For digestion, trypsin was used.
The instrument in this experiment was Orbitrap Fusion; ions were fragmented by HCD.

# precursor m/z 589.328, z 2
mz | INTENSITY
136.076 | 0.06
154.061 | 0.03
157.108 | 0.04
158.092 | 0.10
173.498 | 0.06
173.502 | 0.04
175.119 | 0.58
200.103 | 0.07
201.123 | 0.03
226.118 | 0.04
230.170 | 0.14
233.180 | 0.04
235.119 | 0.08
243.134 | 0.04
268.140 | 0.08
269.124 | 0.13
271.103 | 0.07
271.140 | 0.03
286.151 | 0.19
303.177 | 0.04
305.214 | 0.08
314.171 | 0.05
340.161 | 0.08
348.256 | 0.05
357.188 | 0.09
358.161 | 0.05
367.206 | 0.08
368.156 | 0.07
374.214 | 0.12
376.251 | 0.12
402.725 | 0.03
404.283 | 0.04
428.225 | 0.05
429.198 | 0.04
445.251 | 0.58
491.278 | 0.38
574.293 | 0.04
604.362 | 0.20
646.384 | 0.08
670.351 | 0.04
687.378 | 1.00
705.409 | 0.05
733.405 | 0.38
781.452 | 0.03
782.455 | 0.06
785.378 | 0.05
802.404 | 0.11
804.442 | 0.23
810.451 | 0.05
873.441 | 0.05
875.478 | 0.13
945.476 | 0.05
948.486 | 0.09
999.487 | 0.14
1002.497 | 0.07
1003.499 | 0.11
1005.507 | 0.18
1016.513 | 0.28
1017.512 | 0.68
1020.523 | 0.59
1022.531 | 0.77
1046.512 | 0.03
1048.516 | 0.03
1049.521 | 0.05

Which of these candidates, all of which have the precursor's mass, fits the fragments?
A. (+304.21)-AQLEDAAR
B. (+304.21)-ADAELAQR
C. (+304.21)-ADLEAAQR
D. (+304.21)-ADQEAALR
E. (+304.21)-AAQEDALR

Answer: C
In terms of matched b and y ions, the counts are 3 for A, 9 for B, 13 for C, 5 for D and 3 for E.

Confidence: almost certain
Assigned peaks: 157.108 (y(1)-H2O), 158.092 (y(1)-NH3), 175.119 (y(1)), 200.103 (int AQ), 243.134 (int LE), 271.140 (int AAQ), 286.151 (y(2)-NH3), 303.177 (y(2)), 305.214 (cleaved tag), 314.171 (int LEA), 348.256 (a(1)), 357.188 (y(3)-NH3), 358.161 (int DLE), 374.214 (y(3)), 376.251 (b(1)), 428.225 (y(4)-NH3), 429.198 (int DLEA), 445.251 (y(4)), 491.278 (b(2)), 574.293 (y(5)), 604.362 (b(3)), 670.351 (y(6)-NH3), 687.378 (y(6)), 705.409 (a(4)), 733.405 (b(4)), 785.378 (y(7)-NH3), 802.404 (y(7)), 804.442 (b(5)), 875.478 (b(6))